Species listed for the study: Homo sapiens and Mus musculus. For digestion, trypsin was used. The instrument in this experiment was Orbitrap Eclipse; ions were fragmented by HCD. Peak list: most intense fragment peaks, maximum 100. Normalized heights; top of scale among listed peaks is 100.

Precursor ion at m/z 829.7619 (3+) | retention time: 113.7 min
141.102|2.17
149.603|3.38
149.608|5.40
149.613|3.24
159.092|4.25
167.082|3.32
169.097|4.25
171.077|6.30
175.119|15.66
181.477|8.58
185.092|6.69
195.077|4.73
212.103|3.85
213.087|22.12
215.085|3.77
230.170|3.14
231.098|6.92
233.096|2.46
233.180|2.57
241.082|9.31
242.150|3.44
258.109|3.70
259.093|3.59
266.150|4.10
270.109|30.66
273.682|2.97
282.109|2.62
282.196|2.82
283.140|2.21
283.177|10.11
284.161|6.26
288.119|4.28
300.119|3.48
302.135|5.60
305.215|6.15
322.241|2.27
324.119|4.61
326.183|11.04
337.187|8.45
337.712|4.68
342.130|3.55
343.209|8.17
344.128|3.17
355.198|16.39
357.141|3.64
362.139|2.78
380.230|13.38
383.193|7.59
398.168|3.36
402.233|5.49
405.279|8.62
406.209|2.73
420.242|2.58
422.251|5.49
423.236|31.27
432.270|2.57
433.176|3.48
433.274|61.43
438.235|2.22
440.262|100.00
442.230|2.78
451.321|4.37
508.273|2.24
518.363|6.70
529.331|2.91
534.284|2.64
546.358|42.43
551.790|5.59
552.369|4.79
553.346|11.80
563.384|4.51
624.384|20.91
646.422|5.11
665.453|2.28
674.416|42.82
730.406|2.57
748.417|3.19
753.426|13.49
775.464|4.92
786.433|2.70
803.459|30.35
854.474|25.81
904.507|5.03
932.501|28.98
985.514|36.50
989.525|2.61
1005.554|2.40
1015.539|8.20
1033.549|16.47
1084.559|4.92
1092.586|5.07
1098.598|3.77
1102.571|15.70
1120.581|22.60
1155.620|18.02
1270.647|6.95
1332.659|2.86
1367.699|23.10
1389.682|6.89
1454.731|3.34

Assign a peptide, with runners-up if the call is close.
(tmtpro)-QLQEETSPDGIMTEALPPAR - high, 99%

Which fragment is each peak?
{"175.119": "y(1)", "343.209": "y(3)", "440.262": "y(4)", "553.346": "y(5)", "624.384": "y(6)", "753.426": "y(7)", "854.474": "y(8)", "985.514": "y(9)", "1098.598": "y(10)", "1155.620": "y(11)", "1270.647": "y(12)", "1367.699": "y(13)", "1454.731": "y(14)", "433.274": "b(1)", "546.358": "b(2)", "674.416": "b(3)", "803.459": "b(4)", "932.501": "b(5)", "1033.549": "b(6)", "1120.581": "b(7)", "1332.659": "b(9)", "1389.682": "b(10)", "326.183": "y(3)-NH3", "422.251": "y(4)-H2O", "423.236": "y(4)-NH3", "529.331": "b(2)-NH3", "786.433": "b(4)-NH3", "1015.539": "b(6)-H2O", "1102.571": "b(7)-H2O", "405.279": "a(1)", "518.363": "a(2)", "646.422": "a(3)", "775.464": "a(4)", "904.507": "a(5)", "1005.554": "a(6)", "1092.586": "a(7)", "141.102": "int. PA-CO", "167.082": "int. SP-H2O", "169.097": "int. PA", "185.092": "int. SP", "213.087": "int. PD", "215.085": "int. MT-H2O", "231.098": "int. ET", "233.096": "int. MT", "241.082": "int. EE-H2O", "242.150": "int. LQ", "258.109": "int. QE", "259.093": "int. EE", "266.150": "int. PPA", "270.109": "int. PDG", "282.109": "int. SPD-H2O", "300.119": "int. SPD", "302.135": "int. TEA", "344.128": "int. MTE-H2O", "357.141": "int. SPDG", "362.139": "int. MTE", "383.193": "int. PDGI", "433.176": "int. MTEA", "305.215": "whole tag"}

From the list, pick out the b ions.
b1, b2, b3, b4, b5, b6, b7, b9 and b10.

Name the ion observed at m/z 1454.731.
Peak at m/z 1454.731, assigned y(14): the last 14 residues (SPDGIMTEALPPAR), charge 1+.

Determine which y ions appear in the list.
y1, y3, y4, y5, y6, y7, y8, y9, y10, y11, y12, y13 and y14.